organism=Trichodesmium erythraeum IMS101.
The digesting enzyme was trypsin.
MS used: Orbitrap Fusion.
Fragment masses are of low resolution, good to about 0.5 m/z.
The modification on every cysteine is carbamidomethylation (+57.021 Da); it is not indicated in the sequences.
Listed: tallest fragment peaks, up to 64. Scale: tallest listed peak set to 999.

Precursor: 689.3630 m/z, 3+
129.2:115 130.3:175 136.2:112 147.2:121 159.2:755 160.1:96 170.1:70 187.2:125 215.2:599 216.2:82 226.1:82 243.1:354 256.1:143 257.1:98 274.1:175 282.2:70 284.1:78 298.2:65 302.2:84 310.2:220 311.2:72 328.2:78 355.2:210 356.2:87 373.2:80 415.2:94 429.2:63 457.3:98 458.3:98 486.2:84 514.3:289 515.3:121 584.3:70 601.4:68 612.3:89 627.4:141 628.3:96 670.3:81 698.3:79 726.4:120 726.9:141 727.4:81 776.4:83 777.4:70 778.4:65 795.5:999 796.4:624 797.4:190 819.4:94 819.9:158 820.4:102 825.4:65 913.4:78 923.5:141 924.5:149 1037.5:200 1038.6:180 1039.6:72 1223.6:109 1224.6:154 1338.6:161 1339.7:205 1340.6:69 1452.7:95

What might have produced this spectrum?
LEWSVLDWNKPAIGFYK (confidence 99%)

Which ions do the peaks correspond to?
  129.2 y1-H2O
  136.2 immonium Y
  147.2 y1
  159.2 immonium W
  215.2 a2
  243.1 b2
  310.2 y2
  429.2 b3
  457.3 y3
  514.3 y4
  612.3 y10++
  627.4 y5
  698.3 y6
  726.9 y12++
  795.5 y7
  796.4 y7 iso1
  819.9 y14++
  825.4 b7-H2O
  923.5 y8
  1037.5 y9
  1223.6 y10
  1338.6 y11